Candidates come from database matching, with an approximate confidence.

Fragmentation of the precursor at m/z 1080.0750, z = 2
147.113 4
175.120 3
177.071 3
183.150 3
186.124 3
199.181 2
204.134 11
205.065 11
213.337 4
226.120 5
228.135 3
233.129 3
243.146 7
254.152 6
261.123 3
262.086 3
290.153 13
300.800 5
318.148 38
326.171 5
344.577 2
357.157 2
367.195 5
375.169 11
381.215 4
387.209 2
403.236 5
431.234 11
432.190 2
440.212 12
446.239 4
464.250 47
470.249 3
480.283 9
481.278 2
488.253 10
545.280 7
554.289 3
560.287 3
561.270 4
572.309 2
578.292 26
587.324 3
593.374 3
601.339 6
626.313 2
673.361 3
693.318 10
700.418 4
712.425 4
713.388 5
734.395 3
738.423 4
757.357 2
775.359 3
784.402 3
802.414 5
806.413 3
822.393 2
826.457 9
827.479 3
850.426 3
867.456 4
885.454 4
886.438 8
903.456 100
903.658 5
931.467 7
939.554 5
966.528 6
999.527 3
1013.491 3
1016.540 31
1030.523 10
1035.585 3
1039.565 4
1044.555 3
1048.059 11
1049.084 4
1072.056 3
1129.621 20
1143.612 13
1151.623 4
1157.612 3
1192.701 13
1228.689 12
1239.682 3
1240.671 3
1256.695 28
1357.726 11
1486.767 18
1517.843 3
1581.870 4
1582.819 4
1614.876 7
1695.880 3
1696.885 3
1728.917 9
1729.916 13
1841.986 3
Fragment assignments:
ion	m/z
y1 +K	147.113
y2 +G	204.134
y3 +Y	367.195
y4 +P	464.250
y5 +N	578.292
y6 +D	693.318
y7 +L	806.413
y8 +P	903.456
y9 +L	1016.540
y10 +L	1129.621
y11 +V	1228.689
y12 +E	1357.726
y13 +E	1486.767
y14 +K	1614.876
y15 +N	1728.917
y16 +I	1841.986
b2 +M[Oxidation]G	205.065
b3 +L	318.148
b4 +I	431.234
b5 +N	545.280
b6 +K	673.361
b7 +E	802.414
b8 +E	931.467
b9 +V	1030.523
b10 +L	1143.612
b10^2+	572.309
b11 +L	1256.695
b14 +PLD	1581.870
b15 +N	1695.880
y2-H2O	186.124
y4-H2O	446.239
y5-NH3	561.270
y8-H2O	885.454
y8-NH3	886.438
y9-NH3	999.527
b3-CH4SO	254.152
b5-CH4SO	481.278
b7-H2O	784.402
b8-CH4SO	867.456
b9-CH4SO	966.528
b9-NH3	1013.491
b11-NH3	1239.682
a2	177.071
a3	290.153
a4	403.236
int IN	228.135
int PY-CO	233.129
int NK	243.146
int PY	261.123
int PLD	326.171
int NPY	375.169
int NPYG	432.190
int PLDN	440.212
b15 M+1	1696.885
y15 M+1	1729.916
Shortlist:
* M[Oxidation]GLINKEEVLLPLDNPYGK, 0.99
Modified residues: oxidation on M1; Molecular formula: C97H159N23O30S; Monoisotopic mass: 2158.1344 Da; Matched intensity: 76%; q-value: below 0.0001; From protein: Uricase (Uox, P09118); Position in protein: 272-290

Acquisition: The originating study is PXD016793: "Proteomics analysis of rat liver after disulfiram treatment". Organism(s): Rattus norvegicus. Sample conditions: strain: Sprague-Dawley; material: liver; treatment: disulfiram; dose: 100 mg/kg body weight; medium: standard diet; time: 12 weeks. The proteins underwent trypsin digestion. Recorded with HCD fragmentation (instrument: Q Exactive).